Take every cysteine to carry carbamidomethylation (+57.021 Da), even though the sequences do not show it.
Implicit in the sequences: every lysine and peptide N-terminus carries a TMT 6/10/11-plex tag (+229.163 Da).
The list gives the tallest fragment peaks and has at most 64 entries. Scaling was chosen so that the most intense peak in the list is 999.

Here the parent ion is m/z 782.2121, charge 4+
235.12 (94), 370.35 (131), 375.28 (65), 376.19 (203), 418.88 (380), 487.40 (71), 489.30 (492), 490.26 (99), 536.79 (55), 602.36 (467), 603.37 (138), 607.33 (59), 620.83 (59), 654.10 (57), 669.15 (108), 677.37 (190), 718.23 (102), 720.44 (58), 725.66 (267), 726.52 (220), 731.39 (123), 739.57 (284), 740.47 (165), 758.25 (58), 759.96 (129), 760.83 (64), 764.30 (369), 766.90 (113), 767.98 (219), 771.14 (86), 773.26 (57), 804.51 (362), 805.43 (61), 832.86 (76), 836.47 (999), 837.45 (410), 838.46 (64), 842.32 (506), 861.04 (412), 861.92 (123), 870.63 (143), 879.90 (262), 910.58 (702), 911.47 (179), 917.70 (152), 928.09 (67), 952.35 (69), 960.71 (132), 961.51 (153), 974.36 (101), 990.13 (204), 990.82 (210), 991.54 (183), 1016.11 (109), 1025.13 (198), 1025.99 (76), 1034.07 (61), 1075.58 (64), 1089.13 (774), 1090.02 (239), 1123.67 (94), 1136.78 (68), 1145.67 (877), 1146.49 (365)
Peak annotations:
376.19 → y1 +K
489.30 → y2 +L
602.36 → y3 +L
739.57 → y4 +H
370.35 → y4 2+
836.47 → y5 +P
418.88 → y5 2+
759.96 → y11 2+
669.15 → y13 3+ +KE
718.23 → y14 3+ +F
731.39 → b5
974.36 → b7 +NE
804.51 → b10 2+ +FKE
861.04 → b11 2+ +L
910.58 → b12 2+ +V
961.51 → b13 2+ +T
1025.13 → b14 2+ +Q
1089.13 → b15 2+ +Q
1145.67 → b16 2+ +L
842.32 → b18 3+ +PH
879.90 → b19 3+ +L
917.70 → b20 3+ +L
1016.11 → b14-H2O 2+
1136.78 → b16-H2O 2+
490.26 → y2 iso1
603.37 → y3 iso1
740.47 → y4 iso1
837.45 → y5 iso1
Proposed peptide: DSLSVNEFKELVTQQLPHLLK
Confidence: very high, 99%
Alternatives: nothing close
Mods: only the fixed ones
Elemental formula: C134[13C]12H240N31[15N]3O40
Theoretical neutral mass: 3124.8105 Da
Matched intensity: 66%
Backbone bonds with an ion: 14 of 20
Protein match: Protein S100-A13 (S100A13, Q99584)
Location: 31-51
Protein's organism: Homo sapiens
Measured neutral mass: 3124.819 Da

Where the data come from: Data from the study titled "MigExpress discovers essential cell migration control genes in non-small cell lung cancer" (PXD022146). Organism: Homo sapiens. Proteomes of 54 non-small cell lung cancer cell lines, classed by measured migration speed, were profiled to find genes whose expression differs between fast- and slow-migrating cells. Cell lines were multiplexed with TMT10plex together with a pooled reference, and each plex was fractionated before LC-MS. Digested with trypsin. MS/MS on Orbitrap Fusion Lumos, fragmentation by CID. Fragments were measured at unit resolution, so match them within 0.5 m/z.